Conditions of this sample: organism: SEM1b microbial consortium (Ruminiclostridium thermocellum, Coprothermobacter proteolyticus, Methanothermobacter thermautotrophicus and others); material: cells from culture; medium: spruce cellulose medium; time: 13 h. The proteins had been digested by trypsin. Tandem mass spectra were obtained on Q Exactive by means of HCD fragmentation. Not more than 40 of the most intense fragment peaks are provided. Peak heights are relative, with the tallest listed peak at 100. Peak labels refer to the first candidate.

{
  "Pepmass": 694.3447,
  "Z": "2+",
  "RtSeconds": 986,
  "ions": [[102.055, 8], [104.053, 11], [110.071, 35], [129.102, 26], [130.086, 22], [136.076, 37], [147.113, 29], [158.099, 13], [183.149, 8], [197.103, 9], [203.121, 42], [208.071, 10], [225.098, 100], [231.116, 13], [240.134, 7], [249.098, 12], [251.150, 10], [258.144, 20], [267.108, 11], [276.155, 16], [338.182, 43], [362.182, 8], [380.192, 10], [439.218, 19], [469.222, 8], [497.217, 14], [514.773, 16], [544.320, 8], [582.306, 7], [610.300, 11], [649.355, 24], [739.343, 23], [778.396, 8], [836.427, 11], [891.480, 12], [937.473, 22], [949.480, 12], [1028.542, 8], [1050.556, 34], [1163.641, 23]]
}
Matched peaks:
- 147.113: y1 +K
- 276.155: y2 +E
- 439.218: y3 +Y
- 649.355: y5 +PI
- 778.396: y6 +E
- 891.480: y7 +L
- 1028.542: y8 +H
- 514.773: y8++
- 231.116: b2 +MV
- 497.217: b4 +EH
- 610.300: b5 +L
- 739.343: b6 +E
- 949.480: b8 +PI
- 129.102: y1-H2O
- 130.086: y1-NH3
- 258.144: y2-H2O
- 203.121: a2
- 469.222: a4
- 582.306: a5
- 249.098: EH-H2O internal
- 251.150: HL internal
- 267.108: EH internal
- 362.182: EHL-H2O internal
- 380.192: EHL internal
- 102.055: imm(E)
- 104.053: imm(M)
- 110.071: imm(H)
- 136.076: imm(Y)
Match: MVEHLEPIYEK (90%)
Elemental formula: C63H98N14O19S
Calculated mass: 1386.6853 Da
Mass error: -7.6 ppm
Source protein: Tryptophan--tRNA ligase (trpS, A3DD92)
Organism: Acetivibrio thermocellus
Measured neutral mass: 1386.675 Da